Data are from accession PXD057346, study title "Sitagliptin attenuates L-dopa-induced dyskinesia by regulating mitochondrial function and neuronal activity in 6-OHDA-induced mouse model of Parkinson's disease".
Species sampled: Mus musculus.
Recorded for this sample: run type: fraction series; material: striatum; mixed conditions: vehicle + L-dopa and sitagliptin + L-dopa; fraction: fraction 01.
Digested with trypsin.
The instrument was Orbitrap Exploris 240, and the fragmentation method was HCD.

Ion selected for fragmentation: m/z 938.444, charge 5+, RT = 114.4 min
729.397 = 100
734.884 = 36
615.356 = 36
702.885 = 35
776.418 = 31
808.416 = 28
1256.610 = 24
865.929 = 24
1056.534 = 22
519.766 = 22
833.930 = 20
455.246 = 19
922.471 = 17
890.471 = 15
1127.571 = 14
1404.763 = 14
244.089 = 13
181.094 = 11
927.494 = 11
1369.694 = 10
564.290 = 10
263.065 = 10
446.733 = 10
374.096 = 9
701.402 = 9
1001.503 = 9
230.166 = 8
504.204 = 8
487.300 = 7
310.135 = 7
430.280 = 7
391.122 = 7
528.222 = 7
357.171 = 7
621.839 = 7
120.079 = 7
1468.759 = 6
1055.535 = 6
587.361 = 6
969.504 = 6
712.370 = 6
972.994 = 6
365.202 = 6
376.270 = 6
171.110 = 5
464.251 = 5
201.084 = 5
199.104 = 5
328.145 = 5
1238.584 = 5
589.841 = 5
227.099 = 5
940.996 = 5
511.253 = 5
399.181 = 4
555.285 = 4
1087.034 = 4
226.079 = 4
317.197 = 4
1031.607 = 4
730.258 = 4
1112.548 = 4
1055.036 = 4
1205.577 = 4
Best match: [+229.1629]-SLGQNPTEAELQDM[+15.9949]INEVDADGNGTIDFPEFLTMM[+15.9949]ARK[+229.1629] - 0.50; else [+229.1629]-SLGQNPTEAELQDM[+15.9949]INEVDADGNGTIDFPEFLTM[+15.9949]MARK[+229.1629] - 0.50
The site of the modification is ambiguous.
Peak annotations (best match): 729.397: b5; 734.884: y10(2+); 615.356: b4; 702.885: y10-CH4SO(2+); 776.418: y11-CH4SO(2+); 808.416: y11(2+); 1256.610: b10; 865.929: y12(2+); 1056.534: b8; 833.930: y12-CH4SO(2+); 922.471: y13(2+); 890.471: y13-CH4SO(2+); 1127.571: b9; 1404.763: y10-CH4SO; 244.089: internal QD; 181.094: internal PT-H2O; 927.494: b7; 1369.694: b11; 263.065: internal DM[+15.9949]; 701.402: a5; 1001.503: y15(2+); 230.166: whole tag; 504.204: internal LQDM[+15.9949]; 487.300: b3; 310.135: internal PTE-H2O; 430.280: b2; 391.122: internal QDM[+15.9949]; 528.222: internal PTEAE; 357.171: internal LQD; 621.839: y8(2+); 120.079: immonium F; 1468.759: y10; 1055.535: y17-CH4SO(2+)+i; 587.361: a4; 969.504: y15-CH4SO(2+); 712.370: b5-NH3; 972.994: y14(2+); 376.270: y1; 171.110: internal LG; 201.084: internal EA; 199.104: internal PT; 328.145: internal PTE; 589.841: y8-CH4SO(2+); 227.099: internal PE; 940.996: y14-CH4SO(2+); 399.181: internal PTEA; 1087.034: y17(2+); 317.197: b1; 1031.607: y7-CH4SO; 1055.036: y17-CH4SO(2+)